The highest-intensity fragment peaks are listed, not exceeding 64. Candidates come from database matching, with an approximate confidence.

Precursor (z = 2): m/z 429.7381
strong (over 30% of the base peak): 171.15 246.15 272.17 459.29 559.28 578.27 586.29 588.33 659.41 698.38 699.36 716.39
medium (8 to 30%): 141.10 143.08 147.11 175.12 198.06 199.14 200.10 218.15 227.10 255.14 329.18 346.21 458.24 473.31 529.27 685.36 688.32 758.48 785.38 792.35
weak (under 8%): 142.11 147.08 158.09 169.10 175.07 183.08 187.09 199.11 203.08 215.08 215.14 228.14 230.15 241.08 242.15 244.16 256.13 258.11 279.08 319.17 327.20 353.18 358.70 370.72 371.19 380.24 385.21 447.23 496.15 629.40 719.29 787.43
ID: AAQELQAK - almost certain, 99%
Molecular formula: C36H63N11O13
Monoisotopic mass: 857.4607 Da
Matched intensity: 33%
Bonds covered: 7 of 7
Taxon: Homo sapiens
Measured neutral mass: 857.462 Da
Specificity: one end was not made by the enzyme
Identified fragments:
ion	m/z
b2+	143.08
y1+	147.11
y2+	218.15
y4++	230.15
y3-NH3+	329.18
y3+	346.21
int QEL-H2O	353.18
y6++	358.70
int QEL	371.19
y7-H2O++	385.21
y4+	459.29
y5+	588.33
y6-H2O+	698.38
y6-NH3+	699.36
y6+	716.39
y7+	787.43

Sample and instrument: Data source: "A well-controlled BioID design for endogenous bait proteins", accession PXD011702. The sample originates from Homo sapiens. Conditions of this sample: strain: HCT116; material: cells; treatment: doxorubicin and biotin; dose: doxorubicin 1 µM; biotin 50 µM; time: 24 h; medium: McCoy's 5A with dialyzed FBS; extract: streptavidin enrichment of biotinylated proteins. Proteins were subjected to digestion with trypsin. The measurements were made on Q Exactive. Where isotope peaks gave a fragment's charge, it was converted to its singly charged m/z.